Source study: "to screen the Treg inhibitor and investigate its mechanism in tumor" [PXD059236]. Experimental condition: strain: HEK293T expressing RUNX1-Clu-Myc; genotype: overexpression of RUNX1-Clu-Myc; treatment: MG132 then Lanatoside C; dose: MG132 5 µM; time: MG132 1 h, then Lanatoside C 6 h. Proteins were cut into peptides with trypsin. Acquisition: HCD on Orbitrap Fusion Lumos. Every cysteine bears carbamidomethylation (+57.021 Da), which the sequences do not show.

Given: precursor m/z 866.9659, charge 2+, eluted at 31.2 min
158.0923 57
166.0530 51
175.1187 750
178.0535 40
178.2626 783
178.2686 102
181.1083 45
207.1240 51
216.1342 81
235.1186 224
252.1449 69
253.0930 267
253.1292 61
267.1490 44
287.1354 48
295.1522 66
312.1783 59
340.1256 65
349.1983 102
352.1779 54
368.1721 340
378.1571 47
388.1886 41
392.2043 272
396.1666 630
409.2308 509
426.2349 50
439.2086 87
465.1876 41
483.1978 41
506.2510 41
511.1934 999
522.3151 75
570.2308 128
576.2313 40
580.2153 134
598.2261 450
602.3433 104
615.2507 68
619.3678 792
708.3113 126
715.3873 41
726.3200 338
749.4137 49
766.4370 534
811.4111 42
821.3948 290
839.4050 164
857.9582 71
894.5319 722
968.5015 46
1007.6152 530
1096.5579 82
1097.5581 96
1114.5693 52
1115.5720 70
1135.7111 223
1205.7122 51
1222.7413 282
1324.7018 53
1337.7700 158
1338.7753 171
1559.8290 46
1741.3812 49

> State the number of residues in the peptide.
14 residues.

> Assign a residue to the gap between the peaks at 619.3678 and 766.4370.
gap=147.0692; residue=phenylalanine (F); residue mass=147.0684

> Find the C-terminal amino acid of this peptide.
That is arginine (R).

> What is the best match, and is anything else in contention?
(-17.03)-QFHDSKIKFPLPHR (99%)

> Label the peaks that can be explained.
y1-17 at 158.0923, y1 at 175.1187, PH-28 internal at 207.1240, SK internal at 216.1342, PH internal at 235.1186, HD internal at 253.0930, y2-17 at 295.1522, y2 at 312.1783, HDS internal at 340.1256, a3 at 368.1721, b3-18 at 378.1571, y3-17 at 392.2043, b3 at 396.1666, y3 at 409.2308, a4 at 483.1978, b4 at 511.1934, y4 at 522.3151, a5 at 570.2308, b5-18 at 580.2153, b5 at 598.2261, y5-17 at 602.3433, y5 at 619.3678, b6-18 at 708.3113, b6 at 726.3200, y6-17 at 749.4137, y6 at 766.4370, a7 at 811.4111, b7-18 at 821.3948, b7 at 839.4050, precursor-18^2+ at 857.9582, y7 at 894.5319, y8 at 1007.6152, b9-18 at 1096.5579, b9-18 13C at 1097.5581, b9 at 1114.5693, b9 13C at 1115.5720, y9 at 1135.7111, y10-17 at 1205.7122, y10 at 1222.7413, b11 at 1324.7018, y11 at 1337.7700, y11 13C at 1338.7753

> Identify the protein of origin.
Large ribosomal subunit protein eL20 (RPL18A, Q02543), residues 144 to 157.

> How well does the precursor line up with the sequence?
The m/z should be 866.9677 in theory, so the error is -2.1 ppm.